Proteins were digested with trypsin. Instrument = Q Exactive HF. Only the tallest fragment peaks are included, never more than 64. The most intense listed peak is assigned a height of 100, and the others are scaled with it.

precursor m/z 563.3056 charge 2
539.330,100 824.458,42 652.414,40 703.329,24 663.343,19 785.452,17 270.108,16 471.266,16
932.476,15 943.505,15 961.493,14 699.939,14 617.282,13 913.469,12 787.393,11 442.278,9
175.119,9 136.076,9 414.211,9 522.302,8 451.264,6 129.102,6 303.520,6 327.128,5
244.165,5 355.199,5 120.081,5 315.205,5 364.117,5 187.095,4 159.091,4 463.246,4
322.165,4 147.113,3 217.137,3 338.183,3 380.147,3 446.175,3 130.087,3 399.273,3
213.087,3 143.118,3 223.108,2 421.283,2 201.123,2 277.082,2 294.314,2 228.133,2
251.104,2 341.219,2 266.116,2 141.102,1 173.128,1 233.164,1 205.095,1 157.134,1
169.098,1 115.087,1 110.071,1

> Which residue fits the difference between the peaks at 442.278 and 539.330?
Gap of 97.052 observed, consistent with residue mass 97.053 for proline (P).

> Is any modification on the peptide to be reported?
No reportable modification.

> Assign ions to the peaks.
120.081 (Imm-F); 175.119 (y1); 205.095 (b2); 270.108 (int(PGD)); 327.128 (int(GPGD)); 421.283 (int(LPPL)); 442.278 (y4); 522.302 (y5-NH3); 539.330 (y5); 652.414 (y6); 824.458 (y8)

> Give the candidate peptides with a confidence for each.
1. FGPGDLPPLGR (confidence 99%)